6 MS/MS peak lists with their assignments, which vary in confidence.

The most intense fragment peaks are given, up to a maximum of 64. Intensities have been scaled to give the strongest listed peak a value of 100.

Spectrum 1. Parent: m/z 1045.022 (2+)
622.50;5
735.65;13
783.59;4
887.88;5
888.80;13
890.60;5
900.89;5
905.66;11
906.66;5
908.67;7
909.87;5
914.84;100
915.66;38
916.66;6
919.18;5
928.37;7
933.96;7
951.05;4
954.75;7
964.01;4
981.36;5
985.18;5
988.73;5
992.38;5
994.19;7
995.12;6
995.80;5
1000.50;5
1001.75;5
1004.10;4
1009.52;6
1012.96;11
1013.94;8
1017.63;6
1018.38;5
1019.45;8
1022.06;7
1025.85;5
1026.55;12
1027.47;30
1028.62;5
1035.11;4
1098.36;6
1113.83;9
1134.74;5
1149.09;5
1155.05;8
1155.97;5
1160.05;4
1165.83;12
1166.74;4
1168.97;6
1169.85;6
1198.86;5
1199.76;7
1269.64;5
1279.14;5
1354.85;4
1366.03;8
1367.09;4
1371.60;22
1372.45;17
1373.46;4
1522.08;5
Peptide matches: {"YATTGTESLLM(+15.99)GILTEGTSK": "highly likely"}
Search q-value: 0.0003 | Order not shown by the fragments: Y1-E7, S8-L9, L10-M11, G12-I13, T15-K20
Labelled peaks: y(6) = 622.50; y(7) = 735.65; y(9) = 905.66; y(11) = 1165.83; y(13) = 1366.03; b(13) = 1354.85; y(9)-NH3 = 888.80; a(8) = 783.59; y(13) isotope = 1367.09

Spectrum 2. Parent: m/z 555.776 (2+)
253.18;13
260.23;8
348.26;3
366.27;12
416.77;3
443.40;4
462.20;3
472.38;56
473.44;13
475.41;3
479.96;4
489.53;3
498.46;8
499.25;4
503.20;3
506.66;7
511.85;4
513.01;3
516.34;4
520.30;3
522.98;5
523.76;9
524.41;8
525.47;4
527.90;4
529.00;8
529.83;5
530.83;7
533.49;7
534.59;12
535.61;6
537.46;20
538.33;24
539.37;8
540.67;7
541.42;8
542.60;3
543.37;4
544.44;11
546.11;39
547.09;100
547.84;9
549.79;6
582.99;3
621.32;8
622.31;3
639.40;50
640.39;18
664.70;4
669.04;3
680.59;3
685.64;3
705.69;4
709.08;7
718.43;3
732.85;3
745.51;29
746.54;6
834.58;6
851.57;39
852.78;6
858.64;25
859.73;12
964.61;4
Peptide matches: {"DHLSADPDIK": "almost certain"}
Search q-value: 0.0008 | Order not shown by the fragments: D1-H2, S4-A5, P7-D8
Labelled peaks: y(2) = 260.23; y(4) = 472.38; y(7) = 745.51; y(8) = 858.64; b(2) = 253.18; b(3) = 366.27; b(5) = 524.41; b(6) = 639.40; b(8) = 851.57; b(9) = 964.61; b(3)-H2O = 348.26; b(6)-H2O = 621.32; b(7)-H2O = 718.43; prec-H2O++ = 547.09; y(4) isotope = 473.44; b(5) isotope = 525.47; b(6)-H2O isotope = 622.31; y(7) isotope = 746.54; y(8) isotope = 859.73

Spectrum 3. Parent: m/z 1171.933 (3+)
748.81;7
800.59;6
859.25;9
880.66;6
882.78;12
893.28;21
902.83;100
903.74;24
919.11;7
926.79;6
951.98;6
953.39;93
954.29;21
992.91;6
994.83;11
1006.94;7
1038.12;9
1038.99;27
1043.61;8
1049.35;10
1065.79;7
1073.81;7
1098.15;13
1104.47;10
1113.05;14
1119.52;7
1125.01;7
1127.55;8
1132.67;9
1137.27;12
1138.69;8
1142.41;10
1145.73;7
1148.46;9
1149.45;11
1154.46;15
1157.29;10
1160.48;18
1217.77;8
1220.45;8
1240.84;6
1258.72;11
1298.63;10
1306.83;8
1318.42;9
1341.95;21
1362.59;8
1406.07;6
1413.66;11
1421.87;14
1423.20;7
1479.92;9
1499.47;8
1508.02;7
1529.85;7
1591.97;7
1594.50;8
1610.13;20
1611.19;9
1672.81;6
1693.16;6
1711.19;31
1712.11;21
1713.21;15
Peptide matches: {"TLTSVSDSPSTYSIGITPPSGISVTANPTSLTFSK": "about even"}
Labelled peaks: y(8) = 880.66; y(9) = 994.83; y(10) = 1065.79; y(18)++ = 902.83; y(21)++ = 1038.12; y(27)++ = 1362.59; y(28)++ = 1406.07; b(17) = 1711.19; b(14)-H2O = 1421.87; b(17)-H2O = 1693.16; b(31)-H2O++ = 1508.02; y(19)++ or b(19)++ = 953.39; y(16) or b(16) = 1610.13; b(17) isotope = 1712.11

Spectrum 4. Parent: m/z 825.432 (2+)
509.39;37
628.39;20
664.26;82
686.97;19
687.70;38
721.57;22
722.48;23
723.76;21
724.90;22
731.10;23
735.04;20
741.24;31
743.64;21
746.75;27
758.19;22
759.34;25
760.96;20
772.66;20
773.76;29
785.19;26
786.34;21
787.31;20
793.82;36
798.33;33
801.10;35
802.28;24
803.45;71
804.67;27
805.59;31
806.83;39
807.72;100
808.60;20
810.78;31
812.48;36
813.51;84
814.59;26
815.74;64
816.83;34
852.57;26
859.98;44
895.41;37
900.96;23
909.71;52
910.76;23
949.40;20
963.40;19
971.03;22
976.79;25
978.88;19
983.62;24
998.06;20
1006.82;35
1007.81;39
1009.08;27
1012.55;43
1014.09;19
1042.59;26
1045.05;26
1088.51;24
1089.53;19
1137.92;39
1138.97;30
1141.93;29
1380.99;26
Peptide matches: {"AVVDQDLGMLVFTGGK": "almost certain"}
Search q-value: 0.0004 | From protein: Uncharacterized protein (SELMODRAFT_271396, D8S8M5) | Location: 290-305 | Organism: Selaginella moellendorffii | Order not shown by the fragments: A1-V3, D4-Q5, F12-K16
Labelled peaks: y(5) = 509.39; y(7) = 721.57; y(8) = 852.57; y(9) = 909.71; y(11) = 1137.92; y(13) = 1380.99; b(6) = 628.39; b(8) = 798.33; b(10) = 1042.59; y(9) isotope = 910.76; y(11) isotope = 1138.97

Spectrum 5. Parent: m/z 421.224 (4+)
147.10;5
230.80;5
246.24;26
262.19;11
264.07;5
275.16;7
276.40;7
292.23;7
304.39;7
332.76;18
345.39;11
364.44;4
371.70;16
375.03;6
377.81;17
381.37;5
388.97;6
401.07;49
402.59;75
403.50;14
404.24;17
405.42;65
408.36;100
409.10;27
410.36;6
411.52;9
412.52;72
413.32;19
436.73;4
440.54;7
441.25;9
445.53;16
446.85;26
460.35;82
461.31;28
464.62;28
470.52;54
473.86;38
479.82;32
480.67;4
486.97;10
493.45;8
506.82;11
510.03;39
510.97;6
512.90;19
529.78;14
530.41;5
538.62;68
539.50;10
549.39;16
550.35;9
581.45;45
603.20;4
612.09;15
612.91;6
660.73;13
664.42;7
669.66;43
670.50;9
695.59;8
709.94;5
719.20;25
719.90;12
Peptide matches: {"HVVFGHVLEGM(+15.99)DVVK": "almost certain"}
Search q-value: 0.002 | Order not shown by the fragments: H1-L8
Labelled peaks: y(1) = 147.10; y(2) = 246.24; y(3) = 345.39; y(4) = 460.35; y(4)++ = 230.80; y(5)++ = 304.39; y(6) = 664.42; y(6)++ = 332.76; b(8)++ = 445.53; b(9)++ = 510.03; b(10)++ = 538.62; b(11)++ = 612.09; b(11)+++ = 408.36; b(12)++ = 669.66; b(12)+++ = 446.85; b(13)++ = 719.20; b(13)+++ = 479.82; y(4) isotope = 461.31

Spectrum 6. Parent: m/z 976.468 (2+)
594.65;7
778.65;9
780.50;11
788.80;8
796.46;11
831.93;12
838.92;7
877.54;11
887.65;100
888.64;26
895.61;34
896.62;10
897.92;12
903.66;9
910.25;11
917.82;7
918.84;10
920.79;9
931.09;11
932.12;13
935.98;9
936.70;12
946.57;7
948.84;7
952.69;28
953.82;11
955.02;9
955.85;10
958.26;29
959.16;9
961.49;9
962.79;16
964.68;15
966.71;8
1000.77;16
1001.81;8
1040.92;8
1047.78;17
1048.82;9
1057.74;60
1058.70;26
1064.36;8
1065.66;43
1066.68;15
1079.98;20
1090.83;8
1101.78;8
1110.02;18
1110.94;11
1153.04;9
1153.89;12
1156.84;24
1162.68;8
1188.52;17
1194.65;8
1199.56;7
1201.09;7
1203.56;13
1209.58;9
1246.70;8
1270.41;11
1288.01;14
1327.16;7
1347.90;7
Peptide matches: {"DSSFEVMVGIPNEMLQR": "almost certain"}
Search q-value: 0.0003 | Order not shown by the fragments: D1-V6, N12-R17
Labelled peaks: y(7) = 887.65; y(8) = 1000.77; y(9) = 1057.74; y(10) = 1156.84; y(11) = 1288.01; b(7) = 796.46; b(8) = 895.61; b(9) = 952.69; b(10) = 1065.66; b(11) = 1162.68; b(8)-H2O = 877.54; b(10)-H2O = 1047.78; y(7) isotope = 888.64; b(8) isotope = 896.62; b(9) isotope = 953.82; y(8) isotope = 1001.81; b(10)-H2O isotope = 1048.82; y(9) isotope = 1058.70; b(10) isotope = 1066.68

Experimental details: The sample material stems from Selaginella moellendorffii. The digest was prepared with trypsin. The data come from Orbitrap Fusion Lumos. Low-resolution MS/MS; allow 0.5 m/z on fragment masses.